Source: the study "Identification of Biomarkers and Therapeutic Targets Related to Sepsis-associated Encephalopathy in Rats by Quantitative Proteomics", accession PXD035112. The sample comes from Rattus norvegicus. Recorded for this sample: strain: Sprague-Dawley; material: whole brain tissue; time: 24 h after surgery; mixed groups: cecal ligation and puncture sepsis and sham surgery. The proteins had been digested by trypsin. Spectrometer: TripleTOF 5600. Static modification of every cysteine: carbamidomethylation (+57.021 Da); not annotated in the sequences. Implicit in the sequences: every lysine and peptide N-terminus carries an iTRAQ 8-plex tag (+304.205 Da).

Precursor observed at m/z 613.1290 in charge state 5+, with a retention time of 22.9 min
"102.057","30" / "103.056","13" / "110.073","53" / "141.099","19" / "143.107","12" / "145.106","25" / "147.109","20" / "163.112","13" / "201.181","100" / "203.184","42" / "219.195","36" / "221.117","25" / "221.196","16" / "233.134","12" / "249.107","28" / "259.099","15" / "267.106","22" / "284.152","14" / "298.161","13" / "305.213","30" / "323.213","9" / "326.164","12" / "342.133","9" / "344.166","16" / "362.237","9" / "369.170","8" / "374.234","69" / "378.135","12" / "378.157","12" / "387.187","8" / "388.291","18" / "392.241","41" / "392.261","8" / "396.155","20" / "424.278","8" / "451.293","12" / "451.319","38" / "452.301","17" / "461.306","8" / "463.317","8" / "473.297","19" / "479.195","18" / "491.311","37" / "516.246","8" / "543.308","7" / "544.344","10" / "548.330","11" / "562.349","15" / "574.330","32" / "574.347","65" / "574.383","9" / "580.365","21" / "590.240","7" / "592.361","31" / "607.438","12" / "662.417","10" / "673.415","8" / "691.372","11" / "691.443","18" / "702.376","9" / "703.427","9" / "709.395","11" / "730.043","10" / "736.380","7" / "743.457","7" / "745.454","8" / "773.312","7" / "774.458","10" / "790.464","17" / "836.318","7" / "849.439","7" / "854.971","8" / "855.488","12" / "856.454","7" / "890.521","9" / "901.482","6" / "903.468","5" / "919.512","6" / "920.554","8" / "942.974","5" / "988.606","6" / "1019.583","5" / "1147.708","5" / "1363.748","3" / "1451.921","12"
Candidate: SVTVTQKVEEHEETFEEK - high
Modified residues: only the fixed ones | Calculated mass: 3060.6383 Da | Precursor error: -9.7 ppm | Share of listed intensity explained: 32% | Backbone bonds with an ion: 10 of 17 | Source protein: Neurofilament medium polypeptide (Nefm, P12839) | Position in protein: 806-823 | Protein's organism: Rattus norvegicus | Precursor neutral mass: 3060.609 Da
Identified fragments:
  110.073 imm. H
  305.213 tag ion
  392.241 b1
  451.319 y1
  463.317 a2
  473.297 b2-H2O
  491.311 b2
  562.349 y2-H2O
  574.347 b3-H2O
  580.365 y2
  592.361 b3
  662.417 int. TQK
  673.415 b4-H2O
  702.376 b13³⁺
  709.395 y3
  774.458 b5-H2O
  790.464 int. KVEE
  855.488 b10²⁺
  920.554 b6
  1451.921 b8